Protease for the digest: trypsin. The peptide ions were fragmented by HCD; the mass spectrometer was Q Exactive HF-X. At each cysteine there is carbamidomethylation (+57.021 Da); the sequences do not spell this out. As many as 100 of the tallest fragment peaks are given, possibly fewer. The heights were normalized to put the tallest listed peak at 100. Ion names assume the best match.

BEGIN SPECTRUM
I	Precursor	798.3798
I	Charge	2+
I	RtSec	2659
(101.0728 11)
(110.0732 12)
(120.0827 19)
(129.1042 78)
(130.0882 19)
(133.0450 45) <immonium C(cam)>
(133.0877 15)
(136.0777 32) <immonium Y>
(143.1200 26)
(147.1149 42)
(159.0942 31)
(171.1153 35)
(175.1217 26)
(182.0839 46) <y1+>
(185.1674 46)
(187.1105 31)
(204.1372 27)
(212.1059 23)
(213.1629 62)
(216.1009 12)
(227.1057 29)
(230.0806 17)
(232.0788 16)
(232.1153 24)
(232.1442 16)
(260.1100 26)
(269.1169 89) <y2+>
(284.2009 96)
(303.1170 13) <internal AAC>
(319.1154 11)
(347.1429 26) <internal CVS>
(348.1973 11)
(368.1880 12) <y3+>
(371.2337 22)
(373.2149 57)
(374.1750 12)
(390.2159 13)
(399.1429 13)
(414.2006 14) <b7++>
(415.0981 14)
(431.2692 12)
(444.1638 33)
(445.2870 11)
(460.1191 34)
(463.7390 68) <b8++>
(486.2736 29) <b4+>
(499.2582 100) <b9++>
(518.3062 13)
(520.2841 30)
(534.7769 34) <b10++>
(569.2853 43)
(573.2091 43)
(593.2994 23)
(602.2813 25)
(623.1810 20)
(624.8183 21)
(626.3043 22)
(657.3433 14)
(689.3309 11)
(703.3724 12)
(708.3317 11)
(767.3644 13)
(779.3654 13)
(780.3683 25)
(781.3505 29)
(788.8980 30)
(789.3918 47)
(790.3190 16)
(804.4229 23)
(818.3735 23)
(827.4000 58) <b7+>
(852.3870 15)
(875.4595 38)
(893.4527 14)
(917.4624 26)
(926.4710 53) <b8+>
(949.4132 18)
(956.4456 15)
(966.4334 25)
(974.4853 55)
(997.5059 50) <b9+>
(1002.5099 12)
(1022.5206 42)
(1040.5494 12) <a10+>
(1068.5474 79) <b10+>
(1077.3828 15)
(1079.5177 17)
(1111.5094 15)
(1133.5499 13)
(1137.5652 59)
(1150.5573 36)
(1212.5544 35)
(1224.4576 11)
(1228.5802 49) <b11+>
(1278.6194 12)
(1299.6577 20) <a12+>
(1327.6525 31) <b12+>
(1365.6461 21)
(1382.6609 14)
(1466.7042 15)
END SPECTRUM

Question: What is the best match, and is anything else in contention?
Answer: {"RLSEPEDVAACVSY": "99%"}

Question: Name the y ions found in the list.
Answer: y1, y2 and y3.

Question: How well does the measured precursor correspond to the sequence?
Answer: The mass error is +9.6 ppm, as the calculated m/z is 798.3721.

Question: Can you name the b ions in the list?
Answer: b4, b7, b8, b9, b10, b11 and b12.